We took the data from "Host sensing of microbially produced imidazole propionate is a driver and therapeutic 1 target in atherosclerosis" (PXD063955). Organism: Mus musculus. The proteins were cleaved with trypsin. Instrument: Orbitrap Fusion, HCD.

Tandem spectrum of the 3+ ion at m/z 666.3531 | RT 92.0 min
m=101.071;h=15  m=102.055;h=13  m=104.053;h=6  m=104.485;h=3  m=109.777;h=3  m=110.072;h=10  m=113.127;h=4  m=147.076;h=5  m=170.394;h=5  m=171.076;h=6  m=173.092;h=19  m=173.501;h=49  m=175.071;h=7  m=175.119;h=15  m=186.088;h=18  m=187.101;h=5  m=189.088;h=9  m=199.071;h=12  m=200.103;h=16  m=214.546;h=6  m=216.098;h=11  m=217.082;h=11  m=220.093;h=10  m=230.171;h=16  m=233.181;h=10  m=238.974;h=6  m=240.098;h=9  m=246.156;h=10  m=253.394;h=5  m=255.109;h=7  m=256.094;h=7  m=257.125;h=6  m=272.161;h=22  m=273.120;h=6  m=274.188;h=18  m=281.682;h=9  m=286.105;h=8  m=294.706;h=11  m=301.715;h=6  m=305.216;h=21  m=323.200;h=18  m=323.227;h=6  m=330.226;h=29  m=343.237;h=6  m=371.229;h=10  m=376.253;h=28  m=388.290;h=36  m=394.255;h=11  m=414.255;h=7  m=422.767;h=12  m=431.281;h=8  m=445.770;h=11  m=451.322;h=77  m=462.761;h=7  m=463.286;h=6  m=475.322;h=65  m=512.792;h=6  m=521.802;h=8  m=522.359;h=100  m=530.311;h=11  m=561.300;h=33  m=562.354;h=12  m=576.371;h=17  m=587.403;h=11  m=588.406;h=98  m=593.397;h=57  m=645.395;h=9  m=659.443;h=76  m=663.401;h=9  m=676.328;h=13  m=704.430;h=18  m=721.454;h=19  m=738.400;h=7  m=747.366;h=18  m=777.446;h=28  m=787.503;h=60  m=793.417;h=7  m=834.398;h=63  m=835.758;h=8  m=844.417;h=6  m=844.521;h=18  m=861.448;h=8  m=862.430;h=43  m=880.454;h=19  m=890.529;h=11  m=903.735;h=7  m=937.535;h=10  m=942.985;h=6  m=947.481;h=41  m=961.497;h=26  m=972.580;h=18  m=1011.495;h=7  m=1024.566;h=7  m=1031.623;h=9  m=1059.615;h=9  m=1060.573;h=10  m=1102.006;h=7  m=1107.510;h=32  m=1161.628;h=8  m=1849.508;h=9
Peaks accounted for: y1 +R at 175.119, y2 +A at 246.156, y5 +VSE at 561.300, y6 +D at 676.328, y7 +A at 747.366, y8 +S at 834.398, y9 +L at 947.481, y10 +C[Carbamidomethyl] at 1107.510, b2 +K[TMTpro]E at 562.354, b2++ at 281.682, b3 +T at 663.401, b4 +N at 777.446, b5 +L at 890.529, b5++ at 445.770, b3-H2O at 645.395, b3-H2O++ at 323.200, immonium E at 102.055, whole tag at 305.216
Peptide candidates: {"K[TMTpro]ETNLC[Carbamidomethyl]LSADVSEAR": "good"}
Mods: a TMTpro tag on K1 and carbamidomethylation on C6
Chemical formula: C76[13C]7H142N22[15N]2O30S
Calculated monoisotopic mass: 1996.0220 Da
Mass error: +7.7 ppm
Explained intensity: 21%
Bonds covered: 11 of 14
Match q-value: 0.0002
From protein: Uridine 5'-monophosphate synthase (Umps, P13439)
Neutral mass: 1996.037 Da
Residues the ladder does not order: K1-E2, V11-E13